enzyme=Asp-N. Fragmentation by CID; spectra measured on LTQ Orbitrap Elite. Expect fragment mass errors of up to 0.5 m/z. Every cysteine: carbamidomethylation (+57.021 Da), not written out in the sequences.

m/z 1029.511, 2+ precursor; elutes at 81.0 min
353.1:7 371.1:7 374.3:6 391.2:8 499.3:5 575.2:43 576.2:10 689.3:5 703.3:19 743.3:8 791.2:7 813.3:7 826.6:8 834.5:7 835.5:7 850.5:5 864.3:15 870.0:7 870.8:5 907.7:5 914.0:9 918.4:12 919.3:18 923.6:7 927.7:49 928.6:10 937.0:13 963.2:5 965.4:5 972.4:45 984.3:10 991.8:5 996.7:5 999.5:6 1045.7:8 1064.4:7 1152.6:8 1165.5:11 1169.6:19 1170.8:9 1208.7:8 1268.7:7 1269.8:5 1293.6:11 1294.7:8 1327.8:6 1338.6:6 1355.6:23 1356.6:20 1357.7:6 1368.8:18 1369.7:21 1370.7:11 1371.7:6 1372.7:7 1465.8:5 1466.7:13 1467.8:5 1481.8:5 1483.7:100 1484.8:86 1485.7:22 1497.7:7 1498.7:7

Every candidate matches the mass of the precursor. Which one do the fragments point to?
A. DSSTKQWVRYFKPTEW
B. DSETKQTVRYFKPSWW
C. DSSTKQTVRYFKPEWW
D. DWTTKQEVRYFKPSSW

Choose B, DSETKQTVRYFKPSWW. Matched b and y ions per candidate: 5 for A, 20 for B, 5 for C and 4 for D.

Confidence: near certain, 99%
Labelled peaks:
391.2: y2
575.2: y4
576.2: y4 M+1
689.3: b6
703.3: y5
850.5: y6
864.3: y13++
927.7: b15++
972.4: y15++
1169.6: y8
1170.8: y8 M+1
1208.7: b10
1268.7: y9
1269.8: y9 M+1
1338.6: b11-NH3
1355.6: b11
1356.6: b11 M+1
1369.7: y10
1370.7: y10 M+1
1465.8: b12-H2O
1466.7: b12-NH3
1467.8: b12-NH3 M+1
1483.7: b12
1484.8: b12 M+1
1497.7: y11
1498.7: y11 M+1